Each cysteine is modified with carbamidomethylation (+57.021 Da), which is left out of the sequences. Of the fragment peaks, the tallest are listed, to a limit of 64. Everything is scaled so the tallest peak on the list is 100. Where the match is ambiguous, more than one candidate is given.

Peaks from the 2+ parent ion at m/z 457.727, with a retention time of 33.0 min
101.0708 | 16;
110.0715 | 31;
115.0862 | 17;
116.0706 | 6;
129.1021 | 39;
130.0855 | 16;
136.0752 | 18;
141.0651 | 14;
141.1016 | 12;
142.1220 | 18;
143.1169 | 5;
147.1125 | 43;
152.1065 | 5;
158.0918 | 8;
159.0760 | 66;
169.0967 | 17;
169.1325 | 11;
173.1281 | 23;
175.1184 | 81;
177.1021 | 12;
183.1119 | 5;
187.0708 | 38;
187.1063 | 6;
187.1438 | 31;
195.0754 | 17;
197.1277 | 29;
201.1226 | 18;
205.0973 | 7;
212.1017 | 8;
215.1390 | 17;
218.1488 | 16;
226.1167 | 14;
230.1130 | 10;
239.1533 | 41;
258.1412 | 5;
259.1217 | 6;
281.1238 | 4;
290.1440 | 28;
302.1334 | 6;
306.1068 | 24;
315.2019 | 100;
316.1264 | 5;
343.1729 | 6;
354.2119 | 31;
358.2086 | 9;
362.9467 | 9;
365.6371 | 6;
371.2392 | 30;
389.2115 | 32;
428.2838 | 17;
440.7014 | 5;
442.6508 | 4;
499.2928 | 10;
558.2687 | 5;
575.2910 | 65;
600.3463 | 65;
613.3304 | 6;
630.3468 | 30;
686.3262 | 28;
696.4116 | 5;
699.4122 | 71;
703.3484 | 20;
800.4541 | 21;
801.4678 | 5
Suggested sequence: NPQWVDR
Confidence: almost certain
Modifications: none; Calculated mass: 913.4406 Da; Matched intensity: 23%; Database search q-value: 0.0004; From protein: Transketolase (HMPREF9195_01906, A0AA87TEG7); Measured neutral mass: 913.439 Da
Annotation: 175.1184: y1; 290.1440: y2; 389.2115: y3; 575.2910: y4; 703.3484: y5; 212.1017: b2; 158.0918: y1-NH3; 558.2687: y4-NH3; 686.3262: y5-NH3; 343.1729: y5-H2O 2+; 195.0754: b2-NH3; 101.0708: imm. Q
Probably co-isolated: LTVTQPVR, charge 2, m/z 457.28; its peaks: 215.1390: b2; 371.2392: y3; 499.2928: y4; 600.3463: y5; 699.4122: y6; 800.4541: y7

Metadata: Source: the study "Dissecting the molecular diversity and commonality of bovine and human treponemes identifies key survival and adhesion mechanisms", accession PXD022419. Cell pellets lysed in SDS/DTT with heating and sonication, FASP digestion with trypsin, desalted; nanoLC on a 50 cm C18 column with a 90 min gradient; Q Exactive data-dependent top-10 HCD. Digestion: trypsin. Instrument for these spectra: Q Exactive.